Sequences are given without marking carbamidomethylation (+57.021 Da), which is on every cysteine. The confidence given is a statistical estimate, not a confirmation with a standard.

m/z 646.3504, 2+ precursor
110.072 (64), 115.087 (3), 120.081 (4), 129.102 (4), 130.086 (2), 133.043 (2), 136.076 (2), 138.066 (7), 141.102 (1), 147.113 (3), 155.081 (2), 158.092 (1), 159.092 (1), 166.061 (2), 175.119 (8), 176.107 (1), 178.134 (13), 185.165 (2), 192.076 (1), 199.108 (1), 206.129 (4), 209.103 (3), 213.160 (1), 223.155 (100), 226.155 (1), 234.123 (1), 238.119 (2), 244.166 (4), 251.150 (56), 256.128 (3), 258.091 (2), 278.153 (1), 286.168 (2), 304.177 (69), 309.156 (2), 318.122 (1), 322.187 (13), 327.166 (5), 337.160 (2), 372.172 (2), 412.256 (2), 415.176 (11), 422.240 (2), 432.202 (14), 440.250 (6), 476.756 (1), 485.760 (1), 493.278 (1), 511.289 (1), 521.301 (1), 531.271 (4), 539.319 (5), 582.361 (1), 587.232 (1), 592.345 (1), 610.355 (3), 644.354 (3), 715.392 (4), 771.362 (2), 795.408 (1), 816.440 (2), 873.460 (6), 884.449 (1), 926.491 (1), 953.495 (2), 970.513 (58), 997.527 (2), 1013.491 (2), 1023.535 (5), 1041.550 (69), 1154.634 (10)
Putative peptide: HIAPGTALVPCR
Estimated probability: 0.99
Chemical formula: C56H94N18O15S
Calculated monoisotopic mass: 1290.6867 Da
Mass error: -0.3 ppm
Share of listed intensity explained: 85%
Backbone bonds with an ion: 10 of 11
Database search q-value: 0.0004
Measured neutral mass: 1290.686 Da
Order taken from the database: P10-C11
Annotation: 110.07 (imm. H), 133.04 (imm. C(cam)), 155.08 (internal PG), 158.09 (y1-NH3), 175.12 (y1), 185.17 (internal LV-CO), 213.16 (internal LV), 223.16 (a2), 238.12 (internal PGT-H2O), 251.15 (b2), 256.13 (internal PGT), 258.09 (internal PC), 304.18 (b3-H2O), 318.12 (y2-NH3), 322.19 (b3), 327.17 (internal APGT), 415.18 (y3-NH3), 432.20 (y3), 440.25 (internal PGTAL), 476.76 (y9-H2O 2+), 485.76 (y9 2+), 531.27 (y4), 539.32 (internal PGTALV), 644.35 (y5), 715.39 (y6), 816.44 (y7), 873.46 (y8), 953.50 (y9-NH3), 970.51 (y9), 1023.54 (y10-H2O), 1041.55 (y10), 1154.63 (y11)

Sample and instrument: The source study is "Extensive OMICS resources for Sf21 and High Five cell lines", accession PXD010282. Organisms in this study: Spodoptera frugiperda and Trichoplusia ni. Proteins were subjected to digestion with trypsin. Note that fragments of known charge are reported as if singly charged.